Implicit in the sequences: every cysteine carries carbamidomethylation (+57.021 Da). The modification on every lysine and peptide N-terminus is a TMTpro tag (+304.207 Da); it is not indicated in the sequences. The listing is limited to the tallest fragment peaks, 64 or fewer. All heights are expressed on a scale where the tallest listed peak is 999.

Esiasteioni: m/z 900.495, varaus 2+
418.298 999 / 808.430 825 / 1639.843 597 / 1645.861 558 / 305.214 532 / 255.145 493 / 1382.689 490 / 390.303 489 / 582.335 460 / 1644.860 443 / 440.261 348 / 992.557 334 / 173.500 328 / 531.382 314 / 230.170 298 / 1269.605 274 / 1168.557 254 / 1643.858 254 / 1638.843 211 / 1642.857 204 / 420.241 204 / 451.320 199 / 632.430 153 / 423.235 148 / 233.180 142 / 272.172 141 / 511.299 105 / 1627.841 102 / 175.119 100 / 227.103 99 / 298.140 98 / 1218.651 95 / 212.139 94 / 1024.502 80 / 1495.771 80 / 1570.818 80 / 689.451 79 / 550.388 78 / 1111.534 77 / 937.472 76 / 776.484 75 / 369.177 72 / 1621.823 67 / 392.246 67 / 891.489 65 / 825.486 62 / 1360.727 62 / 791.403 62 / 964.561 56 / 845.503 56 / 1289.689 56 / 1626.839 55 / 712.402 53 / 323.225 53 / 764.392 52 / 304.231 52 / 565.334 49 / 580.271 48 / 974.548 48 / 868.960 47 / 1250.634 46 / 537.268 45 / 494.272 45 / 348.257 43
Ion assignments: 418.30 (b(1)), 808.43 (y(8)), 305.21 (tag ion), 255.15 (y(2)-NH3), 1382.69 (y(14)), 390.30 (a(1)), 582.34 (y(6)), 440.26 (y(4)), 992.56 (b(7)), 531.38 (b(2)), 1269.61 (y(13)), 1168.56 (y(12)), 632.43 (b(3)), 423.24 (y(4)-NH3), 272.17 (y(2)), 511.30 (y(5)), 175.12 (y(1)), 227.10 (int. EP), 298.14 (int. PEA), 1218.65 (b(9)), 1024.50 (y(10)), 689.45 (b(4)), 1111.53 (y(11)), 937.47 (y(9)), 776.48 (b(5)), 369.18 (int. PEAA), 891.49 (p-H2O++), 1360.73 (b(11)), 791.40 (y(8)-NH3), 964.56 (a(7)), 845.50 (b(6)-H2O), 1289.69 (b(10)), 974.55 (b(7)-H2O), 537.27 (int. PEAAPA), 494.27 (y(5)-NH3)
Potential peptides: {"ILTGSSEPEAAPAPR": "confident"}
Elemental formula: C72[13C]7H131N19[15N]2O26
Theoretical neutral mass: 1798.9750 Da
Explained intensity: 63%
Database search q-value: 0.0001
Species: Rattus norvegicus
Measured neutral mass: 1798.975 Da
Residues whose order the peaks leave open: P8-E9, P12-A13

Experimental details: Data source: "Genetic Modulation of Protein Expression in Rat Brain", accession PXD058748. organism=Rattus norvegicus. Sample details: material: whole brain. The peptides result from digestion with trypsin. The instrument was Orbitrap Fusion, and the fragmentation method was HCD.